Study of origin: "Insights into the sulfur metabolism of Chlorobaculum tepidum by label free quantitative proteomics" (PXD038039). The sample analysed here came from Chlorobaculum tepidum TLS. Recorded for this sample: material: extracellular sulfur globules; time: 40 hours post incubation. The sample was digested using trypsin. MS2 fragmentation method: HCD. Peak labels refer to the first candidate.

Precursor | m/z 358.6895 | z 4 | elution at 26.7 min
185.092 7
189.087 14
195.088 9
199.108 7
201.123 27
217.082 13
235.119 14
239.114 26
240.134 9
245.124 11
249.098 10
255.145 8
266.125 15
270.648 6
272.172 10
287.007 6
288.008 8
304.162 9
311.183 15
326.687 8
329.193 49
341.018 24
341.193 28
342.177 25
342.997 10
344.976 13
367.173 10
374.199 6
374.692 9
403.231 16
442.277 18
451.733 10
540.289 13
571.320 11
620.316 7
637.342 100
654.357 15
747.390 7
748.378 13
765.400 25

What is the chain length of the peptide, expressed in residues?
It contains 12 residues.

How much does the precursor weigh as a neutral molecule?
It comes to 1430.729 Da, via (m/z − 1.00728) × 4.

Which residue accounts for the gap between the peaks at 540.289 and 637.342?
The gap amounts to 97.053; the matching residue is proline (P) at residue mass 97.053.

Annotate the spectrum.
y(2) at 304.16, y(3) at 403.23, y(4) at 540.29, y(4) 2+ at 270.65, y(5) at 637.34, y(6) at 765.40, y(7) 2+ at 451.73, b(2) at 201.12, y(5)-NH3 at 620.32, y(6)-H2O at 747.39, y(6)-NH3 at 748.38, y(6)-H2O 2+ at 374.20, y(6)-NH3 2+ at 374.69, int THQ at 367.17

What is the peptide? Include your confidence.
{"VTDLTHQPHVER": "high, 99%"}

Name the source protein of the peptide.
Acetolactate synthase small subunit (ilvN, Q8KER6), residues 73 to 84.

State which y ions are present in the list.
y2, y3, y4, y5, y6 and y7.

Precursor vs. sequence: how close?
+1.6 ppm, based on a calculated m/z of 358.6889.

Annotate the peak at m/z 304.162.
m/z 304.162 is due to y(2), that is, the last 2 residues (ER), charge 1+.